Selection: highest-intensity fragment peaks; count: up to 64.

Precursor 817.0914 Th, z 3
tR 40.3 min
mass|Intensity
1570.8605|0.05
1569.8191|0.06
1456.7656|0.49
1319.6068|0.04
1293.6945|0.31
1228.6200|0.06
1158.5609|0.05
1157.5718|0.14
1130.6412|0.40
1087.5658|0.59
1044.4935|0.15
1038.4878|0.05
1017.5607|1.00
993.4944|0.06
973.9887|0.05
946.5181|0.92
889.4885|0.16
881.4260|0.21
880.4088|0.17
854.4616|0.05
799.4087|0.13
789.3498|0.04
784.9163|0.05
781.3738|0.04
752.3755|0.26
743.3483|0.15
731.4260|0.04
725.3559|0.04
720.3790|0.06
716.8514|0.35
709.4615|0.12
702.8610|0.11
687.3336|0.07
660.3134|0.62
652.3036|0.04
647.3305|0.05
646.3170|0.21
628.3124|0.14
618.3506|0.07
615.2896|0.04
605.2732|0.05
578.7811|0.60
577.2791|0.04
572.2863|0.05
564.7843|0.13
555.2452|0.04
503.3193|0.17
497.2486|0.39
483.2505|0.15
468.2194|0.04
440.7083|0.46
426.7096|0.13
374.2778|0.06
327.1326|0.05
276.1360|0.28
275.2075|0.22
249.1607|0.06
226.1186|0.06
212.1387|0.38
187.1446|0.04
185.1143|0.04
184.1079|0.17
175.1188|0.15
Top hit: M(ox)KPNQQHIYYIAGASIDEVKK, probability 0.99
PTMs: oxidation on M1; Theoretical neutral mass: 2448.2471 Da; Mass error: +2.1 ppm; Bond coverage: 15 of 20; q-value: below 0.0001; Protein: Heat shock protein 83 (100114164, A0A7M7G1R4); Position in protein: 533-553; Protein's organism: Nasonia vitripennis
Ions assigned: 1017.5607 (y10); 946.5181 (y9); 660.3134 (b10(2+)); 578.7811 (b9(2+)); 1087.5658 (y19(2+)); 1456.7656 (y13); 440.7083 (b7(2+)); 1130.6412 (y11); 497.2486 (b8(2+)); 212.1387 (b2-CH4SO); 716.8514 (b11(2+)); 1293.6945 (y12); 276.1360 (b2); 752.3755 (b12(2+)); 275.2075 (y2); 503.3193 (y4); 880.4088 (b7); 889.4885 (y8); 743.3483 (b6); 618.3506 (y5); 993.4944 (b8); 374.2778 (y3); 720.3790 (y13-NH3(2+)); 973.9887 (b17(2+)); 1038.4878 (b18(2+)); 327.1326 (int(YY)); 1319.6068 (b10); 731.4260 (y6); 615.2896 (b5); 468.2194 (int(PNQQ)); 577.2791 (int(HIYY))

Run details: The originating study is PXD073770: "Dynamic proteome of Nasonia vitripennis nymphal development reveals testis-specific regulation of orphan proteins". Sample: Nasonia vitripennis. The digesting enzyme was trypsin. Mass spectrometer used: Q Exactive HF.